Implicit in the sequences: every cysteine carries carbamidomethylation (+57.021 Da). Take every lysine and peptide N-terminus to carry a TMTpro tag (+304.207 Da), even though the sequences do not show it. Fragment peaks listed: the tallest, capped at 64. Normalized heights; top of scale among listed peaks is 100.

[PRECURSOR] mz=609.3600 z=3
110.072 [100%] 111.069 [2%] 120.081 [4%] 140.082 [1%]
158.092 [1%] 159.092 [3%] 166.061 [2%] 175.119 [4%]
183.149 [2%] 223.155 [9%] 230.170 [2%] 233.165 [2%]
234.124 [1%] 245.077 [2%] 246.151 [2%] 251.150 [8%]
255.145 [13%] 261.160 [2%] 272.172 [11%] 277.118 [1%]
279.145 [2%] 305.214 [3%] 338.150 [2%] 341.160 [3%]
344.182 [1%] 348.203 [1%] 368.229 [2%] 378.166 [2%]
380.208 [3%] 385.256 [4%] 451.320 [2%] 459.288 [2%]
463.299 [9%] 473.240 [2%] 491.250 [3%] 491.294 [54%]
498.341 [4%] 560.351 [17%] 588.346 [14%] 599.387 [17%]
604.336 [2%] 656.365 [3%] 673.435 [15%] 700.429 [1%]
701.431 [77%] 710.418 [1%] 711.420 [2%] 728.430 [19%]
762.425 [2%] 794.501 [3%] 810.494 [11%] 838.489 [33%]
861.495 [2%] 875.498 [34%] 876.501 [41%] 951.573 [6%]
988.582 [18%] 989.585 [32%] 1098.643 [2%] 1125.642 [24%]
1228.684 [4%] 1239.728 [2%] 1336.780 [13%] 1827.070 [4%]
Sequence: WPIHLFETLLPR
Certainty: 99%
Cleavages seen: 11 of 11
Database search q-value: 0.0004
Protein: Alpha-1,4 glucan phosphorylase (PYGM, A0A9F5J0H7)
Taxon: Python bivittatus
Stretches of unproven order: none
Peak labels:
ion	m/z
imm H	110.072
b3	701.431
b1	491.294
y7	875.498
b4	838.489
y9	1125.642
y6	728.430
y8	988.582
a2	560.351
y5	599.387
a3	673.435
b2	588.346
y2-NH3	255.145
a4	810.494
y2	272.172
int(IH-CO)	223.155
a1	463.299
int(IH)	251.150
b5	951.573
y4	498.341
y1	175.119
y3	385.256
imm F	120.081
cleaved tag	305.214
int(LFET)	491.250
imm W	159.092
b6	1098.643
y3-NH3	368.229
int(FET)	378.166
int(LF)	261.160
int(LF-CO)	233.165
int(FE)	277.118
y6-H2O	710.418
int(PIH)	348.203
int(ETL)	344.182
y1-NH3	158.092

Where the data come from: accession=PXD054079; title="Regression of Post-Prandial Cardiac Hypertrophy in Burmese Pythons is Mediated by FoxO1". The material is from Python bivittatus. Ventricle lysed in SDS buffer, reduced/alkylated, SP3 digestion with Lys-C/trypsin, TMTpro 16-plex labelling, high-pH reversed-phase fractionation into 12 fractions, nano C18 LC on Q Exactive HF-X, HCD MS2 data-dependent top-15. The protein sample was treated with trypsin for digestion. Mass spectrometer used: Q Exactive HF-X. Processing: isotope clusters collapsed and converted to charge 1; other peaks left as measured.